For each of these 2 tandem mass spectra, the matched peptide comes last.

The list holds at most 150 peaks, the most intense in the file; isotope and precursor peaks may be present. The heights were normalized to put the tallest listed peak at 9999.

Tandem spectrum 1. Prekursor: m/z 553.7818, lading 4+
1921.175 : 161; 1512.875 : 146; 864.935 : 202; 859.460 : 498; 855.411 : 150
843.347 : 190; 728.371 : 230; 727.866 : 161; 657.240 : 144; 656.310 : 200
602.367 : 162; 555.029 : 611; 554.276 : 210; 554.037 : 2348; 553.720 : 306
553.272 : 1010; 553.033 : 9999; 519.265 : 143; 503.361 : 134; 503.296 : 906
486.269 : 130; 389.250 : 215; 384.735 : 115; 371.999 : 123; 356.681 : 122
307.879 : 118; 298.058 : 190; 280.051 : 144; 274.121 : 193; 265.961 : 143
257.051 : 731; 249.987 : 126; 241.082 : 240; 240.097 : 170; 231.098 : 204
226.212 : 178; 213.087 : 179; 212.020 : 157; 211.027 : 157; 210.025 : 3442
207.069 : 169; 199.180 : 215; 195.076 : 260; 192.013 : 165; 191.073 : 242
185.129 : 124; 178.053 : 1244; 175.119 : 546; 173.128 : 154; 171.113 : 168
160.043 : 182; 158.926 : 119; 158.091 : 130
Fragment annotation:
158.09,y1-17
175.12,y1
231.10,a2
241.08,b2-18
389.25,y3
486.27,y4-17
503.30,y4
602.37,y5
727.87,y12^2+
728.37,y12^2+ isotope
855.41,b14^2+
859.46,y7
Peptide: EELLC(cam)LKSNHEQEVNTLR
Confidence in the match: very likely, 90%

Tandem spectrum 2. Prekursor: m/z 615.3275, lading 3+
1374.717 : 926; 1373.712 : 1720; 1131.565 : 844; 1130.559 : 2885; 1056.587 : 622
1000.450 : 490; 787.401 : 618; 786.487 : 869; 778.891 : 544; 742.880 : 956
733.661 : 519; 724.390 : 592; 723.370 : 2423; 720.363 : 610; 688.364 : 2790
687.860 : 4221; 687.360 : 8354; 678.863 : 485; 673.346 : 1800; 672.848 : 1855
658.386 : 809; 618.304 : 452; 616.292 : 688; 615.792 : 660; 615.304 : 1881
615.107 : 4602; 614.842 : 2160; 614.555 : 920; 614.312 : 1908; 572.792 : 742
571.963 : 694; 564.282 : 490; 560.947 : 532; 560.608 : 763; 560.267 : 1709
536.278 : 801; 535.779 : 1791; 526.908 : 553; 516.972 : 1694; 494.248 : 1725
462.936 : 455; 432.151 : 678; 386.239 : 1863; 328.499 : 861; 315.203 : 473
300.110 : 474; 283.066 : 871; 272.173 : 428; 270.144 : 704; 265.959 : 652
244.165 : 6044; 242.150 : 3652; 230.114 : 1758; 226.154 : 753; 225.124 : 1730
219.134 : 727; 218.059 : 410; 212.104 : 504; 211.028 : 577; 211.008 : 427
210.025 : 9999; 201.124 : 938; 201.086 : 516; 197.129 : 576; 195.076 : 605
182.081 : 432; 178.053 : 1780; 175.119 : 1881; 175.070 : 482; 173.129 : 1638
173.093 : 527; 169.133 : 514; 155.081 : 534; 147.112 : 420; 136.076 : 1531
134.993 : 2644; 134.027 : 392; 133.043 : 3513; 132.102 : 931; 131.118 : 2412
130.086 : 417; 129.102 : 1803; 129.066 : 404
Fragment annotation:
129.10,y1-18
130.09,y1-17
136.08,immonium Y
147.11,y1
225.12,b2-17
226.15,y2-18
242.15,b2
244.17,y2
315.20,y3
386.24,y4
687.36,y13^2+
687.86,y13^2+ isotope
688.36,y13^2+ 2nd isotope
742.88,y14-17^2+
1056.59,y10
1373.71,y13
1374.72,y13 isotope
Peptide: IQTQPGYANTLRDAAPK
Confidence in the match: very likely, 90%

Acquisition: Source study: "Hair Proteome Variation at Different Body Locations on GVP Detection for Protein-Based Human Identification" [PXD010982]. The analysed material came from Homo sapiens. Sample details: material: hair. Proteolytic enzyme: trypsin. Mass spectrometer Q Exactive, fragmentation HCD.